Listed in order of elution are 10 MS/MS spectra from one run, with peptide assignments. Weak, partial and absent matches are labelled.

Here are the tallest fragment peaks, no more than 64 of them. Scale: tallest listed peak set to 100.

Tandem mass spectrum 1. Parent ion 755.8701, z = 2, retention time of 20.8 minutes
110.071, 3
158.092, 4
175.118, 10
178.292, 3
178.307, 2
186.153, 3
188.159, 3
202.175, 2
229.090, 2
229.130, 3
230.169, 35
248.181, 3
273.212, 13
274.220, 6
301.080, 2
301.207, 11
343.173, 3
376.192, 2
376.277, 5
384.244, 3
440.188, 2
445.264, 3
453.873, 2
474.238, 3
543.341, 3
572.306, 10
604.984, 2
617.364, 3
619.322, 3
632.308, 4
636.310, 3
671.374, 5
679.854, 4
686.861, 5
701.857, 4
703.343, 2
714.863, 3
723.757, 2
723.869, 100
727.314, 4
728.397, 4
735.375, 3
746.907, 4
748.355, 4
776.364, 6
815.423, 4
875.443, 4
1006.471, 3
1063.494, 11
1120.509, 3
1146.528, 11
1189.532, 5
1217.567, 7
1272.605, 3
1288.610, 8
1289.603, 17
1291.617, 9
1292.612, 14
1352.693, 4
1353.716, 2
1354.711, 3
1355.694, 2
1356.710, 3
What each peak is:
175.118: y1+
474.238: y4+
632.308: y6+
776.364: y8+
875.443: y9+
1006.471: y10+
1063.494: y11+
301.207: b1+
636.310: b4+
735.375: b5+
158.092: y1-NH3+
229.130: y2-NH3+
343.173: y3-NH3+
1146.528: y12-CH4SO+
384.244: b2-CH4SO+
572.306: b4-CH4SO+
671.374: b5-CH4SO+
728.397: b6-CH4SO+
815.423: b7-CH4SO+
273.212: a1+
723.869: parent-CH4SO++
230.169: intact tag
Sequences that fit:
1. [TMT6plex]-AM[Oxidation]GMVGSGTNNAR (firm)
Precursor mass error: +1.7 ppm
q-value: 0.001
Cleavage: one end was not made by the enzyme

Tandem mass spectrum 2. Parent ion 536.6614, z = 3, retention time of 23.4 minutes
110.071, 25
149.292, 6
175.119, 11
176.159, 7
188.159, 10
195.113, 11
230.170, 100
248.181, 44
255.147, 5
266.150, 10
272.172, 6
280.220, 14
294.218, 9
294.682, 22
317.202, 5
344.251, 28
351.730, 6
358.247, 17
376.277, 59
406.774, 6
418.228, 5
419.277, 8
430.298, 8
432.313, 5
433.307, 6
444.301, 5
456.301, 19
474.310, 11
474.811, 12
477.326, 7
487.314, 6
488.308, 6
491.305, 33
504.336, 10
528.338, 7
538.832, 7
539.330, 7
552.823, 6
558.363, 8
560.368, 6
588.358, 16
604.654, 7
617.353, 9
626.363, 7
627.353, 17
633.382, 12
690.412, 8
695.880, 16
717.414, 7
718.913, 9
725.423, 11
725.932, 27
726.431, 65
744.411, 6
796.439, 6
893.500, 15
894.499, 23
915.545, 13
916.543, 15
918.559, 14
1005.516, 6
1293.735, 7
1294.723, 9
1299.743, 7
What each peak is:
376.277: y1+
504.336: y2+
633.382: y3+
796.439: y4+
266.150: y4+++
893.500: y5+
294.218: b1++
358.247: b2++
406.774: b3++
488.308: b4++
552.823: b5++
487.314: y2-NH3+
230.170: intact tag
Sequences that fit:
1. [TMT6plex]-K[TMT6plex]QPYEQK[TMT6plex] (firm)
Precursor mass error: -1.7 ppm
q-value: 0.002
Cleavage: one end was not made by the enzyme

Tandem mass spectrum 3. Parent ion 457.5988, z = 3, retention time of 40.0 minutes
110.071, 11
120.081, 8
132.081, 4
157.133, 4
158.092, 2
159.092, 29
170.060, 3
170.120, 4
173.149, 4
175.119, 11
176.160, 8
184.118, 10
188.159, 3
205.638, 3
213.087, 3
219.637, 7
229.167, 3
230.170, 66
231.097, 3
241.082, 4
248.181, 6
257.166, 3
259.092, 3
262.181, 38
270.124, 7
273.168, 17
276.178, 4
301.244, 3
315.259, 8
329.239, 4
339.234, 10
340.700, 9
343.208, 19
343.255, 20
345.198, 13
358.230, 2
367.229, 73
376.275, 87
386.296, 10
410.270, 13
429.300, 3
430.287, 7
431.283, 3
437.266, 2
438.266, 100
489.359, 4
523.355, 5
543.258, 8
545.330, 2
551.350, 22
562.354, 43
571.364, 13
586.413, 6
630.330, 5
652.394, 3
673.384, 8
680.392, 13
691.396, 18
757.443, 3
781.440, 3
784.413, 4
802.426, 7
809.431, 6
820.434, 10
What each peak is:
376.275: y1+
562.354: y2+
691.396: y3+
820.434: y4+
367.229: b1+
184.118: b1++
438.266: b2+
219.637: b2++
551.350: b3+
276.178: b3++
680.392: b4+
340.700: b4++
809.431: b5+
545.330: y2-NH3+
273.168: y2-NH3++
673.384: y3-H2O+
802.426: y4-H2O+
339.234: a1+
410.270: a2+
523.355: a3+
652.394: a4+
781.440: a5+
231.097: internal EE-CO
241.082: internal EE-H2O
259.092: internal EE
110.071: immonium H
159.092: immonium W
230.170: intact tag
Sequences that fit:
1. [TMT6plex]-HAIEEWK[TMT6plex] (firm)
Precursor mass error: -1.0 ppm
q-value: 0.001
Cleavage: one end was not made by the enzyme

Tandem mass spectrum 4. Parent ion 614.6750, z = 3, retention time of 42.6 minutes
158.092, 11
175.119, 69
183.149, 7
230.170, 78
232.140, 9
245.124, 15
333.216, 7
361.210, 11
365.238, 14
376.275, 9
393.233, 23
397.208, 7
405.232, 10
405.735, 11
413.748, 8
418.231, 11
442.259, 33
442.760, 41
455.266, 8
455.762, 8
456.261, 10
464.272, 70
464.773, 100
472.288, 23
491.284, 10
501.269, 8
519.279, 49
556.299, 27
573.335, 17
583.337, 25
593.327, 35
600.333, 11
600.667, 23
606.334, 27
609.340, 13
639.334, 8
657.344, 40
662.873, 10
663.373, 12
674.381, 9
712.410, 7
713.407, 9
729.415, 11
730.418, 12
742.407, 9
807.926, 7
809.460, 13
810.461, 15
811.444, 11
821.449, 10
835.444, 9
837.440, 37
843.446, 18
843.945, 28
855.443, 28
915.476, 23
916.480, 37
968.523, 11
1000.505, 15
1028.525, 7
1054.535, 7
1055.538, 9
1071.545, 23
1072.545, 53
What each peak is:
175.119: y1+
472.288: y4+
413.748: y7++
464.272: y8++
361.210: b1+
418.231: b2+
519.279: b3+
729.415: b5+
915.476: b7+
158.092: y1-NH3+
712.410: y6-NH3+
809.460: y7-NH3+
405.232: y7-NH3++
455.762: y8-NH3++
501.269: b3-H2O+
333.216: a1+
491.284: a3+
397.208: internal PLAD
230.170: intact tag
405.735: y7-NH3++ 13C
Sequences that fit:
1. [TMT6plex]-MGTPLADTPTRPVTR (firm)
Precursor mass error: -0.0 ppm
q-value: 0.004
Cleavage: one end was not made by the enzyme

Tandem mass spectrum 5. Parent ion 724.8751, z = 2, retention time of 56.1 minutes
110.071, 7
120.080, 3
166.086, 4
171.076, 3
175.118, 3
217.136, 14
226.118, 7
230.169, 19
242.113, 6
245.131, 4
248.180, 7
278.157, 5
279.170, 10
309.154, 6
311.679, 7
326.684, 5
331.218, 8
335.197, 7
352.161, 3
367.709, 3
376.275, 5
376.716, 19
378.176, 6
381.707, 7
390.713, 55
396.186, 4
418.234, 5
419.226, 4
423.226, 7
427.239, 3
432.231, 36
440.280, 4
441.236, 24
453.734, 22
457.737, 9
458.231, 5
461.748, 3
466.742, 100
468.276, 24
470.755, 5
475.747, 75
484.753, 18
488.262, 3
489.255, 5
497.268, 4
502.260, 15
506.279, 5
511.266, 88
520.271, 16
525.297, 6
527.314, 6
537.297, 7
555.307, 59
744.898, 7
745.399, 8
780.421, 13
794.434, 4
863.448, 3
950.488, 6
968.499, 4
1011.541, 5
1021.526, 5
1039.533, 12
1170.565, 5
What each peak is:
166.086: y1+
279.170: y2+
331.218: b1+
468.276: b2+
555.307: b3+
780.421: b5+
390.713: b5++
441.236: b6++
968.499: b7+
484.753: b7++
1039.533: b8+
520.271: b8++
1170.565: b9+
537.297: b3-H2O+
381.707: b5-H2O++
863.448: b6-H2O+
432.231: b6-H2O++
950.488: b7-H2O+
475.747: b7-H2O++
1021.526: b8-H2O+
511.266: b8-H2O++
440.280: a2+
527.314: a3+
1011.541: a8+
217.136: internal ML-CO
226.118: internal PQ
245.131: internal ML
110.071: immonium H
120.080: immonium F
230.169: intact tag
Sequences that fit:
1. [TMT6plex]-THSPQTSAMLF (firm)
Precursor mass error: +1.7 ppm
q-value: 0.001
Cleavage: one end was not made by the enzyme

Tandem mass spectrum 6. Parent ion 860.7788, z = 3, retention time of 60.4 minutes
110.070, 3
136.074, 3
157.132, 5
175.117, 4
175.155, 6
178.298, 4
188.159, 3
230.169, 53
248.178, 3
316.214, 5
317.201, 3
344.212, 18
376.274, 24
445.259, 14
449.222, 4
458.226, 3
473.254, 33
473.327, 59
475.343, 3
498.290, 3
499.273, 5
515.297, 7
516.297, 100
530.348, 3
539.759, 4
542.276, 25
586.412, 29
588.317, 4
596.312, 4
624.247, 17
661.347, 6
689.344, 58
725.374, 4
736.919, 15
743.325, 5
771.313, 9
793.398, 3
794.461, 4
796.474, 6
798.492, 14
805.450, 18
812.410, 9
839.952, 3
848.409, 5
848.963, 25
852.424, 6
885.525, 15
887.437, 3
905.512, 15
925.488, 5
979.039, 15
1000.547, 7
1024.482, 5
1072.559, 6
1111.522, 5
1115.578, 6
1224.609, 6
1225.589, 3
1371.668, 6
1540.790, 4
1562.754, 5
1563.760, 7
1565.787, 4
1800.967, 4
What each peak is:
376.274: y1+
473.327: y2+
586.412: y3+
798.492: y5+
885.525: y6+
1000.547: y7+
1115.578: y8+
736.919: y9++
805.450: y10++
848.963: y11++
905.512: y12++
979.039: y13++
344.212: b1+
473.254: b2+
624.247: b3+
771.313: b4+
848.409: b10++
839.952: y11-H2O++
1562.754: b9-H2O+
1563.760: b9-NH3+
316.214: a1+
445.259: a2+
743.325: a4+
588.317: internal K[TMT6plex]DD
725.374: internal HK[TMT6plex]DD
110.070: immonium H
230.169: intact tag
Sequences that fit:
1. [TMT6plex]-NEC[Trioxidation]FLSHK[TMT6plex]DDSPDLPK[TMT6plex] (good)
Precursor mass error: -0.0 ppm
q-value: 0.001

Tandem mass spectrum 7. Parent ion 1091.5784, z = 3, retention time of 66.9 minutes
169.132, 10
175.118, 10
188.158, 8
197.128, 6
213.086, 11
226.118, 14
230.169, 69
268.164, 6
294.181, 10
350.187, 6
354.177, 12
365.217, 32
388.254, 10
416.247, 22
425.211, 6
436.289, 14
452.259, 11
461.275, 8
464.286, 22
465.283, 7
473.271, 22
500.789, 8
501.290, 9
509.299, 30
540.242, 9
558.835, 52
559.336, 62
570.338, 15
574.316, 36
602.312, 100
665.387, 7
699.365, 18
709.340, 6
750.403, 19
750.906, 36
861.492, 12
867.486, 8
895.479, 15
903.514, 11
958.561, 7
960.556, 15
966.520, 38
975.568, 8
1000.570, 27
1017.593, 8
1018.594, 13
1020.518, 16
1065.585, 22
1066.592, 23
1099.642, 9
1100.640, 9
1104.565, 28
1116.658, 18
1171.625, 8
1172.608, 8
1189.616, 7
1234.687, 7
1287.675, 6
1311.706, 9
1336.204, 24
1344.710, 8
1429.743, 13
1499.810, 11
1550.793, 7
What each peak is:
175.118: y1+
570.338: y5+
1017.593: y9+
509.299: y9++
1116.658: y10+
558.835: y10++
1499.810: y14+
750.403: y14++
1020.518: y19++
1104.565: y21++
1189.616: y23++
1287.675: y25++
1336.204: y26++
416.247: b1+
473.271: b2+
602.312: b3+
699.365: b4+
895.479: b6+
966.520: b7+
1065.585: b8+
903.514: y8-NH3+
452.259: y8-NH3++
1000.570: y9-NH3+
500.789: y9-NH3++
1099.642: y10-NH3+
1311.706: y12-NH3+
388.254: a1+
574.316: a3+
867.486: a6+
169.132: internal PV-CO
197.128: internal PV
213.086: internal PD
268.164: internal PVA
294.181: internal PPV
365.217: internal PPVA
464.286: internal PPVAV
230.169: intact tag
501.290: y9-NH3++ 13C
559.336: y10++ 13C
1066.592: b8+ 13C
1100.640: y10-NH3+ 13C
Sequences that fit:
1. [TMT6plex]-WGEPPVAVPAPQ[Deamidated]QADGNPDVPPPRPLQGR (speculative)
2. [TMT6plex]-WGEPPVAVPAPQQ[Deamidated]ADGNPDVPPPRPLQGR (speculative)
3. [TMT6plex]-WGEPPVAVPAPQQADGNPDVPPPRPLQGR isolated at M+1 (speculative)

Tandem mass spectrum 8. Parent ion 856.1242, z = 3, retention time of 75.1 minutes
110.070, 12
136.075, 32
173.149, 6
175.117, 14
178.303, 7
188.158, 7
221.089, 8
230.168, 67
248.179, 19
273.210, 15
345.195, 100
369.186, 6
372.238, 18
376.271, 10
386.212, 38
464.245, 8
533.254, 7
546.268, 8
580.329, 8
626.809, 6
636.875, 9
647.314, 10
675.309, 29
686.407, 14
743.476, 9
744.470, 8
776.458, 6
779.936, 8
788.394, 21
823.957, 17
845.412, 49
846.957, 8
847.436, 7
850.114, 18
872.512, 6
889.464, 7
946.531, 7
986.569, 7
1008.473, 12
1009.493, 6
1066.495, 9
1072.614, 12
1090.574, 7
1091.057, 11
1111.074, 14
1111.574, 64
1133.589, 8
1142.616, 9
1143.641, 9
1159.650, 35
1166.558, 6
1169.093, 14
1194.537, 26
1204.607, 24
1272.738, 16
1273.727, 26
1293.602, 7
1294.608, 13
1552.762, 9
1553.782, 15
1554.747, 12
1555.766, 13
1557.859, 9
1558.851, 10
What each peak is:
175.117: y1+
386.212: y4+
743.476: y5+
372.238: y5++
872.512: y6+
1072.614: y8+
1159.650: y9+
580.329: y9++
1272.738: y10+
636.875: y10++
686.407: y11++
1557.859: y13+
889.464: y15++
1111.074: y20++
345.195: b1+
546.268: b4+
675.309: b5+
788.394: b6+
845.412: b7+
1008.473: b8+
1194.537: b10+
1293.602: b11+
1090.574: b17++
369.186: y4-NH3+
1142.616: y9-NH3+
647.314: a5+
850.114: parent-NH3+++
221.089: internal GY
136.075: immonium Y
230.168: intact tag
1111.574: y20++ 13C
1294.608: b11+ 13C
1558.851: y13+ 13C
Sequences that fit:
1. [TMT6plex]-N[Deamidated]GSGELGYGEVISSLEK[TMT6plex]PGGR isolated at M+1 (good)

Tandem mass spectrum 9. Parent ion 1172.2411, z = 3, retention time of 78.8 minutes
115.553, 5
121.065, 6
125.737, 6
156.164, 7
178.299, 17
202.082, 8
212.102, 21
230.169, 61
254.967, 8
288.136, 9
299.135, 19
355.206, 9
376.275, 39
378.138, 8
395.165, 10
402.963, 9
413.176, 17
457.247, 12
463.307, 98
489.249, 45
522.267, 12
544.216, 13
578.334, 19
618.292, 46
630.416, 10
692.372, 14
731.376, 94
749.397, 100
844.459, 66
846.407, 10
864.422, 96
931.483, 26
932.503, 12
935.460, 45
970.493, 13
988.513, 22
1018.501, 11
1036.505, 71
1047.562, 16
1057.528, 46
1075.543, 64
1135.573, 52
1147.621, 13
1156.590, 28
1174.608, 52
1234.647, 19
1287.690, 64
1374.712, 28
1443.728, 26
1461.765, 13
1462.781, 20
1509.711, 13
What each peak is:
376.275: y1+
463.307: y2+
578.334: y3+
692.372: y4+
749.397: y5+
864.422: y6+
935.460: y7+
1036.505: y8+
1135.573: y9+
1234.647: y10+
489.249: b3+
618.292: b4+
731.376: b5+
844.459: b6+
931.483: b7+
988.513: b8+
1075.543: b9+
1174.608: b10+
1287.690: b11+
1374.712: b12+
1461.765: b13+
846.407: y6-H2O+
1018.501: y8-H2O+
970.493: b8-H2O+
1057.528: b9-H2O+
1156.590: b10-H2O+
202.082: internal NS
212.102: internal PN
288.136: internal GMV
299.135: internal SPN
413.176: internal PNSN
544.216: internal PNSNM
230.169: intact tag
Sequences that fit:
1. [TMT6plex]-GSDELLSGSVLSSPNSNMSGMVVTAN[Deamidated]GNDSK[TMT6plex] isolated at M+1 (good)

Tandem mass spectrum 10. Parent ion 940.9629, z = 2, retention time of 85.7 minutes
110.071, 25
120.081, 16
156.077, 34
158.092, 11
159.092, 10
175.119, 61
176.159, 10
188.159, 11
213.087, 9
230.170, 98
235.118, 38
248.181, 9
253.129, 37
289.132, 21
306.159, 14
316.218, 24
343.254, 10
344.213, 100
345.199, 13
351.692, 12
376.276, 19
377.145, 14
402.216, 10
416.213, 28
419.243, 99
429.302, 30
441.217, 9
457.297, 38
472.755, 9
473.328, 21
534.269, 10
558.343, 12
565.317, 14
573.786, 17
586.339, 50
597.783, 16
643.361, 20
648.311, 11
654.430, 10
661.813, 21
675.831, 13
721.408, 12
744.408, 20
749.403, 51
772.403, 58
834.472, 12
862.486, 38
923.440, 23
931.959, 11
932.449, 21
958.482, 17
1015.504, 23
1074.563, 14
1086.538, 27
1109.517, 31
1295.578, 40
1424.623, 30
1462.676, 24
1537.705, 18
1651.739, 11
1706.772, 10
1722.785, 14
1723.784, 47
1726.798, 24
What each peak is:
175.119: y1+
306.159: y2+
419.243: y3+
534.269: y4+
648.311: y5+
923.440: y8+
1109.517: y9+
1295.578: y11+
1424.623: y12+
1537.705: y13+
344.213: b1+
457.297: b2+
586.339: b3+
643.361: b4+
772.403: b5+
958.482: b6+
1015.504: b7+
1086.538: b8+
1462.676: b11+
158.092: y1-NH3+
289.132: y2-NH3+
402.216: y3-NH3+
316.218: a1+
429.302: a2+
558.343: a3+
744.408: a5+
931.959: parent-H2O++
932.449: parent-NH3++
377.145: internal FND
120.081: immonium F
159.092: immonium W
230.170: intact tag
Sequences that fit:
1. [TMT6plex]-NIEGEWGAFNDIMR (firm)
Precursor mass error: +1.2 ppm
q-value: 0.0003
Cleavage: one end was not made by the enzyme

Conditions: Species listed for the study: Homo sapiens and Mus musculus. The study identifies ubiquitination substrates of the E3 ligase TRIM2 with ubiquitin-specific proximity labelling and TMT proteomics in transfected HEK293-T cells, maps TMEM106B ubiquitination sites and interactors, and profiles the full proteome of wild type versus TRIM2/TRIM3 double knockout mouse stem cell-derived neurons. Sample details: method: TMT isobaric labelling, high pH reversed-phase fractionation, nanoLC-MS/MS DDA; fraction: fraction 11. Peptides were produced with trypsin as the protease. Precursors were fragmented using HCD.